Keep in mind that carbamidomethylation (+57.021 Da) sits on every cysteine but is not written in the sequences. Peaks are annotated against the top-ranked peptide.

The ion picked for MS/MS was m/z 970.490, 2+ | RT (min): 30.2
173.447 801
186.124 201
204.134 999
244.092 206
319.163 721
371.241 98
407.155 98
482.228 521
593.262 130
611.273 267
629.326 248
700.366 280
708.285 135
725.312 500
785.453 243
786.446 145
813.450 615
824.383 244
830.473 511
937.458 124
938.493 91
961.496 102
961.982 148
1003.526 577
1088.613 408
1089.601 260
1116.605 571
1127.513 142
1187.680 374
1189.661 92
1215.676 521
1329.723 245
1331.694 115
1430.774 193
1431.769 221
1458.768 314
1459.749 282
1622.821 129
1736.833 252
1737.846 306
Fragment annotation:
y2 +GK	204.134
y3 +D	319.163
y4 +Y	482.228
y5 +E	611.273
y6 +N	725.312
y7 +V	824.383
y8 +L	937.458
b3 +LTR	371.241
b5 +EE	629.326
b6 +A	700.366
b7 +I	813.450
b8 +W(+3.99)	1003.526
b9 +L	1116.605
b10 +V	1215.676
b11 +N	1329.723
b12 +E	1458.768
b14 +YD	1736.833
y2-H2O	186.124
y5-H2O	593.262
y6-NH3	708.285
a7	785.453
a9	1088.613
a10	1187.680
a12	1430.774
precursor-H2O(2+)	961.496
precursor-NH3(2+)	961.982
int NE	244.092
int NEY	407.155
a12 13C	1431.769
b14 13C	1737.846
Peptide: LTREEAIW(+3.99)LVNEYDGK (90%)
Modified residues: oxidation to kynurenine on W8 | Chemical formula: C86H134N22O29 | Theoretical neutral mass: 1938.9687 Da | Matched intensity: 79% | Bond coverage: 11 of 15 | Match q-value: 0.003 | Protein's organism: Fusobacterium nucleatum | Observed mass: 1938.965 Da

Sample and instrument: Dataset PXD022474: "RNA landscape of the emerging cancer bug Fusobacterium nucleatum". Sample source (organism): Fusobacterium nucleatum subsp. nucleatum ATCC 23726. Experimental condition: strain: ATCC 23726. enzyme=trypsin. Mass spectrometer: Orbitrap Fusion. Fragmentation method: HCD.